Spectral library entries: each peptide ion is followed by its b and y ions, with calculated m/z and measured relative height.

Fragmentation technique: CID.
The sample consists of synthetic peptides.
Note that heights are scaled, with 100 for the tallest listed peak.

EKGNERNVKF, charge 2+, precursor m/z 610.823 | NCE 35
• 294.18 — 11 [y2]
• 393.25 — 2 [y3]
• 429.21 — 1 [b4]
• 464.24 — 14 [b8(2+)]
• 482.25 — 6 [y8(2+)]
• 528.28 — 100 [b9(2+)]
• 546.30 — 23 [y9(2+)]
• 558.25 — 4 [b5]
• 663.39 — 7 [y5]
• 714.35 — 2 [b6]
• 792.44 — 2 [y6]
• 828.40 — 3 [b7]
• 906.48 — 2 [y7]
• 927.46 — 15 [b8]
• 963.50 — 13 [y8]

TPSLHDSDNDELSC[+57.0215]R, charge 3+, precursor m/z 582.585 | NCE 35
• 175.12 — 2 [y1]
• 199.11 — 3 [b2]
• 211.59 — 1 [y3(2+)]
• 268.14 — 4 [y4(2+)]
• 326.16 — 2 [b6(2+)]
• 332.66 — 1 [y5(2+)]
• 335.15 — 8 [y2]
• 369.67 — 2 [b7(2+)]
• 390.17 — 2 [y6(2+)]
• 422.18 — 100 [y3]
• 427.19 — 7 [b8(2+)]
• 447.19 — 3 [y7(2+)]
• 484.21 — 6 [b9(2+)]
• 504.71 — 2 [y8(2+)]
• 535.27 — 84 [y4]
• 536.28 — 23 [b5]
• 541.72 — 64 [b10(2+)]
• 548.22 — 2 [y9(2+)]
• 605.74 — 2 [y10(2+)]
• 606.24 — 54 [b11(2+)]
• 651.31 — 3 [b6]
• 662.79 — 32 [b12(2+)]
• 664.31 — 34 [y5]
• 674.27 — 4 [y11(2+)]
• 706.30 — 3 [b13(2+)]
• 730.81 — 1 [y12(2+)]
• 738.34 — 2 [b7]
• 774.32 — 22 [y13(2+)]
• 779.34 — 13 [y6]
• 786.32 — 2 [b14(2+)]
• 822.85 — 3 [y14(2+)]
• 853.37 — 7 [b8]
• 893.38 — 4 [y7]
• 967.41 — 4 [b9]
• 1008.41 — 1 [y8]
• 1082.44 — 3 [b10]
• 1211.48 — 6 [b11]

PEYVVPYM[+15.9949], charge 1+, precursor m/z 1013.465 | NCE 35
• 329.12 — 6 [y2]
• 390.17 — 13 [b3]
• 426.17 — 100 [y3]
• 489.23 — 23 [b4]
• 525.24 — 16 [y4]
• 588.30 — 59 [b5]
• 624.31 — 2 [y5]
• 685.36 — 4 [b6]
• 787.37 — 3 [y6]
• 848.42 — 20 [b7]

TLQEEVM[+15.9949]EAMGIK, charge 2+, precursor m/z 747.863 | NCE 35
• 215.14 — 1 [b2]
• 260.20 — 2 [y2]
• 317.22 — 17 [y3]
• 343.20 — 5 [b3]
• 447.72 — 2 [y8(2+)]
• 448.26 — 19 [y4]
• 472.24 — 8 [b4]
• 512.25 — 1 [y9(2+)]
• 519.30 — 13 [y5]
• 576.77 — 1 [y10(2+)]
• 601.28 — 11 [b5]
• 640.80 — 100 [y11(2+)]
• 648.34 — 24 [y6]
• 697.34 — 8 [y12(2+)]
• 700.35 — 13 [b6]
• 795.37 — 32 [y7]
• 847.39 — 8 [b7]
• 894.44 — 27 [y8]
• 976.43 — 8 [b8]
• 1023.48 — 26 [y9]
• 1047.47 — 17 [b9]
• 1152.53 — 41 [y10]
• 1178.51 — 19 [b10]
• 1235.53 — 10 [b11]
• 1280.59 — 13 [y11]
• 1348.61 — 63 [b12]

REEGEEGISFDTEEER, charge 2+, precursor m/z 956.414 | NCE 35
• 286.15 — 2 [b2]
• 304.16 — 11 [y2]
• 415.19 — 11 [b3]
• 433.20 — 10 [y3]
• 472.22 — 2 [b4]
• 562.25 — 2 [y4]
• 601.26 — 11 [b5]
• 663.29 — 92 [y5]
• 720.81 — 1 [y12(2+)]
• 730.30 — 28 [b6]
• 778.32 — 4 [y6]
• 787.32 — 4 [b7]
• 900.41 — 14 [b8]
• 925.39 — 7 [y7]
• 987.44 — 5 [b9]
• 1012.42 — 8 [y8]
• 1125.51 — 2 [y9]
• 1134.51 — 6 [b10]
• 1182.53 — 31 [y10]
• 1249.53 — 100 [b11]
• 1311.57 — 12 [y11]
• 1350.58 — 2 [b12]
• 1440.61 — 1 [y12]
• 1479.62 — 11 [b13]
• 1497.63 — 16 [y13]
• 1608.67 — 20 [b14]
• 1626.68 — 4 [y14]
• 1737.71 — 13 [b15]
• 1755.72 — 4 [y15]